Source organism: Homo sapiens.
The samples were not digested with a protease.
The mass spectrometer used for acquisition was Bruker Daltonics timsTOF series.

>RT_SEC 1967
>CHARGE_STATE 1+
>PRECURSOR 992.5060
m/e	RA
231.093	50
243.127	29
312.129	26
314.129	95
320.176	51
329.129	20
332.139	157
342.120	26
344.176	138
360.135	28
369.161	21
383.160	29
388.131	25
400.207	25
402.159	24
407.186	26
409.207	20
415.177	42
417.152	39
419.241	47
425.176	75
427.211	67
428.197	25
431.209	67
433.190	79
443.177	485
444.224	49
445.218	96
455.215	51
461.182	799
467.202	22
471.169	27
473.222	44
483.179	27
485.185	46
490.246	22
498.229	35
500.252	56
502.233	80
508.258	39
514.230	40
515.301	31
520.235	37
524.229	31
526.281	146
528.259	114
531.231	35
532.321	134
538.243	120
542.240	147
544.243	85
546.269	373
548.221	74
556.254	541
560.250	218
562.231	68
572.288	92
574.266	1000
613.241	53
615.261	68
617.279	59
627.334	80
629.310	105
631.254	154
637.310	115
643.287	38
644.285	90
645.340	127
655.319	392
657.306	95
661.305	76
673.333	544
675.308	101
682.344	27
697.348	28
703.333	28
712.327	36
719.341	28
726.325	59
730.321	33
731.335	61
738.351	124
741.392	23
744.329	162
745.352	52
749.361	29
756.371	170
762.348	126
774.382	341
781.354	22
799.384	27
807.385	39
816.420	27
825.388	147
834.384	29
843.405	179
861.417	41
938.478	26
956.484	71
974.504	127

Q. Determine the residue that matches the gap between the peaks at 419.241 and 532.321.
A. Spacing 113.080 -> leucine or isoleucine (L/I), residue mass 113.084.

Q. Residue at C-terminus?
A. That is leucine or isoleucine (L/I).

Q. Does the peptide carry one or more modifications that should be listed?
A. No, there is none to report.

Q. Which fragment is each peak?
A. y3 +TSL (320.176), y4 +V (419.241), y5 +I (532.321), b2 +TE (231.093), b3 +T (332.139), b4 +E (461.182), b5 +I (574.266), b6 +V (673.333), b7 +T (774.382), b8 +S (861.417), b4-H2O (443.177), b5-H2O (556.254), b6-H2O (655.319), b7-H2O (756.371), b8-H2O (843.405), a4 (433.190), a5 (546.269), a6 (645.340), p-H2O (974.504), internal EI (243.127), internal ETE-H2O (342.120), internal TEI (344.176), internal ETE (360.135), internal ETEI (473.222)

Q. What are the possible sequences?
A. TETEIVTSL, near certain, 99%

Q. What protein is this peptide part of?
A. BBSome complex member BBS2 (BBS2, Q9BXC9), residues 201 to 209.

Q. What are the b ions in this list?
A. b2, b3, b4, b5, b6, b7 and b8.

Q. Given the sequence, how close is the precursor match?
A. Since the calculated m/z is 992.5146, the error works out to -8.7 ppm.